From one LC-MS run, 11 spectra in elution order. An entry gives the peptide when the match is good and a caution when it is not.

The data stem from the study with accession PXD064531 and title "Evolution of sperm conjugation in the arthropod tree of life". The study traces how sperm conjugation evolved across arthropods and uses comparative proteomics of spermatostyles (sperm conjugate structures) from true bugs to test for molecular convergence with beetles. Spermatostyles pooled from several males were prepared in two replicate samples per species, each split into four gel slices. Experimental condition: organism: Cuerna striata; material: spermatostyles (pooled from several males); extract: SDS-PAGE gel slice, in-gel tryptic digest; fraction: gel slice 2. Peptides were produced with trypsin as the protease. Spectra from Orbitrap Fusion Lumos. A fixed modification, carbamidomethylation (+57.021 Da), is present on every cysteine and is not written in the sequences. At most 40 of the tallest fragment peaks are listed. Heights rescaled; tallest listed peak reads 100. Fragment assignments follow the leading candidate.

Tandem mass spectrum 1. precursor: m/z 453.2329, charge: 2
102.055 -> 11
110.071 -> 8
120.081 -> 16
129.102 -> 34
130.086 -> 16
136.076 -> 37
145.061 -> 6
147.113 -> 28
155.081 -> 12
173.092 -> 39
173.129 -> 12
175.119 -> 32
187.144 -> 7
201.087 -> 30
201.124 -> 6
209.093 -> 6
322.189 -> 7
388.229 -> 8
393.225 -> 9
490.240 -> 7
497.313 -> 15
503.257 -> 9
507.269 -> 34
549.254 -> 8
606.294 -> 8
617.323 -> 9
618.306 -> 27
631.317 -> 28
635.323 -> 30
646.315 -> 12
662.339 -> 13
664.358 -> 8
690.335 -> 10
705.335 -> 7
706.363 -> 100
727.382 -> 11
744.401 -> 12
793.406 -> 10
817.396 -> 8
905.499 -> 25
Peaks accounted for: imm(E) at 102.055 | y1-18 at 129.102 | y1-17 at 130.086 | b2 at 145.061 | y1 at 147.113 | y5 at 549.254 | y6 at 662.339
Assignment: SGVLSAEDK
ID confidence: 90%
Molecular formula: C37H64N10O16
Error: +1.2 ppm
Backbone bonds with an ion: 4 of 8
Neutral mass: 904.451 Da
Residues the ladder does not order: S1-G2, S5-D8
Likely also present: AEAQNFAR, 2+, precursor 453.72. Ions: y1 at 175.119 | b2 at 201.087 | y3 at 393.225 | y4 at 507.269 | y5 at 635.323 | y6 at 706.363

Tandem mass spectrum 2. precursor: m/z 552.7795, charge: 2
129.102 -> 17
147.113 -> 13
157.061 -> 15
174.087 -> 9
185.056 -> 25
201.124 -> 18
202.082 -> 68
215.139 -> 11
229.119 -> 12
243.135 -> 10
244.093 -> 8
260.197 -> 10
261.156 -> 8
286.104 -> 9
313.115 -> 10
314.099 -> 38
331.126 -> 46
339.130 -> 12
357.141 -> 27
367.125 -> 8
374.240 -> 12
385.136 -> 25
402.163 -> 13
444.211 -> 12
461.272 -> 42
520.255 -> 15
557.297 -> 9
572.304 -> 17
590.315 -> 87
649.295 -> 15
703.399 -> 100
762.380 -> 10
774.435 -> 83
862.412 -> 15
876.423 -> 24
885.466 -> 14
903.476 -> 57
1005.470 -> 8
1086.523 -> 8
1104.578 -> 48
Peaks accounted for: a2 at 215.139 | b2 at 243.135 | b5 at 572.304 | y8 at 862.412
Assignment: LEETVSEAAR
ID confidence: 45%
Alternatives: TADNLSIQDK 20%; another sequence or form 35%
The evidence is split between these peptides.
Neutral mass: 1103.544 Da

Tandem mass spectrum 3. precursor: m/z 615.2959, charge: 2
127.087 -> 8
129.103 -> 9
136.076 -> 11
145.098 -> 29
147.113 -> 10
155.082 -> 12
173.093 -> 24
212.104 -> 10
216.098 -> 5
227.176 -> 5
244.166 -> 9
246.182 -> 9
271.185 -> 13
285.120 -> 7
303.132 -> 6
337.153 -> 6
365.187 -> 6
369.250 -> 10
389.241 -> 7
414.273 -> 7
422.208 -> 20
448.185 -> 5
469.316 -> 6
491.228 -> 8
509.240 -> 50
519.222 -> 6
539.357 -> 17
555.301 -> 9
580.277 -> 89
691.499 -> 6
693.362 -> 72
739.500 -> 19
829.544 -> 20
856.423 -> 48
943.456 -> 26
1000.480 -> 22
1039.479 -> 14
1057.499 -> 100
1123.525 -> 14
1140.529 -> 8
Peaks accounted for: y1-18 at 129.103 | imm(Y) at 136.076 | a2 at 145.098 | y1 at 147.113 | b2-18 at 155.082 | b2 at 173.093 | b3-18 at 212.104 | TGG internal at 216.098 | TGGS internal at 303.132 | y3 at 365.187 | y4 at 422.208 | y5-18 at 491.228 | y5 at 509.240 | b6-18 at 519.222 | y6 at 580.277 | y7 at 693.362 | y8 at 856.423 | y9 at 943.456 | y10 at 1000.480 | y11 at 1057.499 | y12-18 at 1140.529
Assignment: ATGGSYIASGSMK
ID confidence: 99%
Molecular formula: C51H84N14O19S
Error: +1.2 ppm
Backbone bonds with an ion: 10 of 12
Neutral mass: 1228.577 Da
Residues the ladder does not order: A1-T2, S11-M12

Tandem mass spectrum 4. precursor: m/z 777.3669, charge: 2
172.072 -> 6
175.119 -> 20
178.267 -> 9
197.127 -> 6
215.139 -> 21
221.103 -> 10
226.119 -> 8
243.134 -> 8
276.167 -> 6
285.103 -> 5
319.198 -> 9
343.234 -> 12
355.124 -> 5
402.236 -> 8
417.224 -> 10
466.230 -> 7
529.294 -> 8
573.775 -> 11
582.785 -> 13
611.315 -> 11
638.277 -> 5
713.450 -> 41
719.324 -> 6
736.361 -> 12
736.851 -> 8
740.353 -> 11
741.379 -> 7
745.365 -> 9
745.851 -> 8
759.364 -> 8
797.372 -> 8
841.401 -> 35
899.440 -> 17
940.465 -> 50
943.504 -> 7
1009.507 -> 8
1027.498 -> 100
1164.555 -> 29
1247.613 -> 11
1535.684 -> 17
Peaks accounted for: y1 at 175.119 | a2 at 215.139 | b2 at 243.134 | y2 at 276.167 | M[+15.9949]H internal at 285.103 | y10-18^2+ at 573.775 | y10^2+ at 582.785 | y5 at 611.315 | y6 at 740.353 | parent-64^2+ at 745.365 | y7 at 841.401 | y8 at 940.465 | y9-18 at 1009.507 | y9 at 1027.498 | y10 at 1164.555
Assignment: EIM[+15.9949]HSVTEAYTTR
ID confidence: 99%
Molecular formula: C65H104N18O24S
Error: +0.1 ppm
Backbone bonds with an ion: 9 of 12
Neutral mass: 1552.719 Da
Residues the ladder does not order: E1-I2, A9-T11

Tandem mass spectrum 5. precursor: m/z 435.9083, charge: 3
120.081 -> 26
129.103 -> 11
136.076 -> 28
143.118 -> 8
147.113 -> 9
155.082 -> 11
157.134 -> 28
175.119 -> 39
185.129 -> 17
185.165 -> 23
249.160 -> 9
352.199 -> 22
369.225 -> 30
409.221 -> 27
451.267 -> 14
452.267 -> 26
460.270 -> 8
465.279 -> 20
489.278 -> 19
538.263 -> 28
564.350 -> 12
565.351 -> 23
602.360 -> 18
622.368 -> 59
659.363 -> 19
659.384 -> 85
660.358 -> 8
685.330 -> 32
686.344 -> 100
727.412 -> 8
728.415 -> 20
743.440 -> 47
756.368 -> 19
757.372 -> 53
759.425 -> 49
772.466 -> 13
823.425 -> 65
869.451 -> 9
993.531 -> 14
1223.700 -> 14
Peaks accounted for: y1 at 175.119 | b4-18 at 352.199 | y3 at 369.225 | b5-18 at 465.279 | y6-64 at 622.368 | b7-18 at 659.363 | b7-17 at 660.358 | y7-64 at 759.425 | y7 at 823.425 | y9 at 993.531
Assignment: QALGIHGLM[+15.9949]PPR
ID confidence: 90%
Molecular formula: C57H96N18O15S
Error: +0.6 ppm
Backbone bonds with an ion: 4 of 11
Neutral mass: 1304.703 Da
Residues the ladder does not order: Q1-L3, G4-I5, H6-M9

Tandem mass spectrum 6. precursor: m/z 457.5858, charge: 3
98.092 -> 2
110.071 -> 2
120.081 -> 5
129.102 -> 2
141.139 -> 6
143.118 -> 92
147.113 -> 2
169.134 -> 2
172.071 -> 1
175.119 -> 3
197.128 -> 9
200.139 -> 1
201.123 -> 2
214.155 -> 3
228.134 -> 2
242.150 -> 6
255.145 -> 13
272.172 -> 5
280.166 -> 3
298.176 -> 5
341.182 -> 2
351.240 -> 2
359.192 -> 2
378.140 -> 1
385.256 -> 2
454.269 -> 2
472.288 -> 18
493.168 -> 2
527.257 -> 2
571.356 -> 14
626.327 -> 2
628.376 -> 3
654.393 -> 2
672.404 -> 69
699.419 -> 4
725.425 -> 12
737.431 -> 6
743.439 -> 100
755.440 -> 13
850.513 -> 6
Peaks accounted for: imm(H) at 110.071 | imm(F) at 120.081 | y1-18 at 129.102 | a2 at 143.118 | y1 at 147.113 | y4 at 527.257 | y5 at 626.327
Assignment: IGNLTFVVHDQK
ID confidence: 90%
Molecular formula: C62H99N17O18
Error: +0.1 ppm
Backbone bonds with an ion: 3 of 11
Neutral mass: 1369.736 Da
Residues the ladder does not order: I1-V7, H9-Q11

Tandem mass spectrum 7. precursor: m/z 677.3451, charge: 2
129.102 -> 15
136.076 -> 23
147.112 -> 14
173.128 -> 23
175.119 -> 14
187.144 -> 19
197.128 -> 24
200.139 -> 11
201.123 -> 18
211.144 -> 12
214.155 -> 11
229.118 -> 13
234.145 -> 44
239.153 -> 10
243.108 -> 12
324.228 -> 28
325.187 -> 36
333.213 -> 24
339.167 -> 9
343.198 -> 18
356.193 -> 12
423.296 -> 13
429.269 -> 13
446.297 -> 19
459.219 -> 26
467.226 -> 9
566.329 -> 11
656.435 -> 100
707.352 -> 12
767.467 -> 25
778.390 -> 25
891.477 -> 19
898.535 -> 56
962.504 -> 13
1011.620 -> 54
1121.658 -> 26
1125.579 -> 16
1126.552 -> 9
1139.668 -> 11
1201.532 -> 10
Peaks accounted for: imm(Y) at 136.076 | y1 at 175.119 | a2 at 201.123 | b2 at 229.118 | y6 at 707.352 | y7 at 778.390 | y8 at 891.477 | y9 at 962.504 | y10 at 1125.579
Assignment: VEYALAQMTTAR
ID confidence: 99%
Molecular formula: C58H96N16O19S
Error: -0.1 ppm
Backbone bonds with an ion: 6 of 11
Neutral mass: 1352.676 Da
Residues the ladder does not order: V1-E2, Q7-A11
Likely also present: ITQLNQPLLVSK, 2+, precursor 677.41. Ions: y1 at 147.112 | y2 at 234.145 | y3 at 333.213 | b3 at 343.198 | y4 at 446.297 | y6 at 656.435 | y8 at 898.535 | y9 at 1011.620

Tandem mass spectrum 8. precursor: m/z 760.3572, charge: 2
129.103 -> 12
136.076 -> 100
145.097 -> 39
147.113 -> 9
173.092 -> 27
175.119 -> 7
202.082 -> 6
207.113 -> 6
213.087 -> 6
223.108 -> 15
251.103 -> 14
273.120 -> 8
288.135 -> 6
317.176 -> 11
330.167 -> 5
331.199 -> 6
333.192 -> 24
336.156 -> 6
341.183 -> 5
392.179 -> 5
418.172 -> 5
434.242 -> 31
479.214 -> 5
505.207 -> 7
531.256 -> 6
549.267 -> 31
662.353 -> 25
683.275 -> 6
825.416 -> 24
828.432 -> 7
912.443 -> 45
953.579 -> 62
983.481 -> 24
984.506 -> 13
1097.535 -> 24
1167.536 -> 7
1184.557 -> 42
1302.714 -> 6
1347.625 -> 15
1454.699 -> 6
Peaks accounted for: y1-18 at 129.103 | imm(Y) at 136.076 | a2 at 145.097 | y1 at 147.113 | b2 at 173.092 | SN internal at 202.082 | YS-28 internal at 223.108 | YS internal at 251.103 | SNA internal at 273.120 | TW internal at 288.135 | LDT internal at 330.167 | y2 at 333.192 | b3 at 336.156 | y3 at 434.242 | SYLD internal at 479.214 | y4-18 at 531.256 | y4 at 549.267 | y5 at 662.353 | y6 at 825.416 | y7 at 912.443 | y8 at 983.481 | y9 at 1097.535 | y10-17 at 1167.536 | y10 at 1184.557 | y11 at 1347.625
Assignment: TAYSNASYLDTWK
ID confidence: 99%
Molecular formula: C69H98N16O23
Error: +0.5 ppm
Backbone bonds with an ion: 11 of 12
Neutral mass: 1518.700 Da
Residues the ladder does not order: T1-A2

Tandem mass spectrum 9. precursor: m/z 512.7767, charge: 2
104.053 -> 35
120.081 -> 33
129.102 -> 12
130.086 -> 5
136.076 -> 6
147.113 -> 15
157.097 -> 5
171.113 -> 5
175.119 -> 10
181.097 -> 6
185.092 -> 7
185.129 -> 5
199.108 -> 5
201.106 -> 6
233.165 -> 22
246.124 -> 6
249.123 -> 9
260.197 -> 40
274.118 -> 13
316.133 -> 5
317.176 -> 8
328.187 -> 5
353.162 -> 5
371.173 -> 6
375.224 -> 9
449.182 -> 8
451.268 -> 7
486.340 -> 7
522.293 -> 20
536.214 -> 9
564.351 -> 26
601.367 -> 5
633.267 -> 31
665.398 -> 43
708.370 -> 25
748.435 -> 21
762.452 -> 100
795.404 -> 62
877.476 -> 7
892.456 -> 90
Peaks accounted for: imm(F) at 120.081 | y1 at 175.119 | a2 at 249.123 | y4 at 486.340 | y5 at 601.367 | y6 at 748.435 | y7 at 877.476
Assignment: FEFDLVVR
ID confidence: 90%
Molecular formula: C49H73N11O13
Error: -0.1 ppm
Backbone bonds with an ion: 5 of 7
Neutral mass: 1023.539 Da
Residues the ladder does not order: L5-V7
Likely also present: MPSWFDLK, 2+, precursor 512.25. Ions: y1 at 147.113 | y2 at 260.197 | b3 at 316.133 | y3 at 375.224 | y4 at 522.293 | y5 at 708.370 | y6 at 795.404 | y7 at 892.456

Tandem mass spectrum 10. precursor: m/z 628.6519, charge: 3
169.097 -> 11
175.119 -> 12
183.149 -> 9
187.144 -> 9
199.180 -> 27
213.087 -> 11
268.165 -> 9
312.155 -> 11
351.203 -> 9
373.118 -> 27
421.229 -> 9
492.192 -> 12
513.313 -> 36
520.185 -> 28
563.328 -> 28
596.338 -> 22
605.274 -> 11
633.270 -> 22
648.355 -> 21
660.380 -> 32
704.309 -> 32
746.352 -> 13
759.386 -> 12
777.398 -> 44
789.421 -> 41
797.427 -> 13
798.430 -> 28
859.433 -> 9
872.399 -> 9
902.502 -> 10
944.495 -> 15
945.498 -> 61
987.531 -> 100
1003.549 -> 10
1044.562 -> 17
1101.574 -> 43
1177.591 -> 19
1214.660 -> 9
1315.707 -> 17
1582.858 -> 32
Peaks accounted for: y1 at 175.119 | y4 at 513.313 | y5 at 660.380 | y6 at 789.421 | y7 at 902.502 | y8 at 1003.549
Assignment: SAYESTLETLEFPQIR
ID confidence: 90%
Molecular formula: C84H130N20O29
Error: +1.4 ppm
Backbone bonds with an ion: 6 of 15
Neutral mass: 1882.934 Da
Residues the ladder does not order: S1-E8, P13-I15
Likely also present: LIPCDFIAPAVTLNPIEGGIHHK, 4+, precursor 628.84. Ions: y3 at 421.229 | y6 at 648.355 | b6 at 746.352 | y7 at 777.398 | b7 at 859.433 | y9 at 987.531 | y10 at 1101.574 | y11 at 1214.660 | y12 at 1315.707 | y15 at 1582.858

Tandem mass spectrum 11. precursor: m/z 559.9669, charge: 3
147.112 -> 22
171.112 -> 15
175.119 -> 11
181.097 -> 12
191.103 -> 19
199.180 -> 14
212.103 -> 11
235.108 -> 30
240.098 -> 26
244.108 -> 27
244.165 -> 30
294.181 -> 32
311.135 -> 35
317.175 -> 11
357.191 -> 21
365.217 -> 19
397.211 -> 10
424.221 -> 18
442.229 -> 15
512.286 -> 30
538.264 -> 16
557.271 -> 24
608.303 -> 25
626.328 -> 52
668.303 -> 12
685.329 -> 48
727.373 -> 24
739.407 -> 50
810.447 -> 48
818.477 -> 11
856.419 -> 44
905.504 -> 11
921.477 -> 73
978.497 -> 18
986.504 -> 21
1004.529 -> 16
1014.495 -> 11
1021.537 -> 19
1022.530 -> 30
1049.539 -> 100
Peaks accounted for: y1 at 147.112 | y2 at 244.165 | b4-18 at 424.221 | b4 at 442.229 | b6-18 at 608.303 | y8 at 818.477 | y9 at 905.504
Assignment: QVDVPSFSGSFGILPK
ID confidence: 90%
Molecular formula: C78H120N18O23
Error: +0.9 ppm
Backbone bonds with an ion: 5 of 15
Neutral mass: 1676.879 Da
Residues the ladder does not order: Q1-V4, P5-F7, G9-L14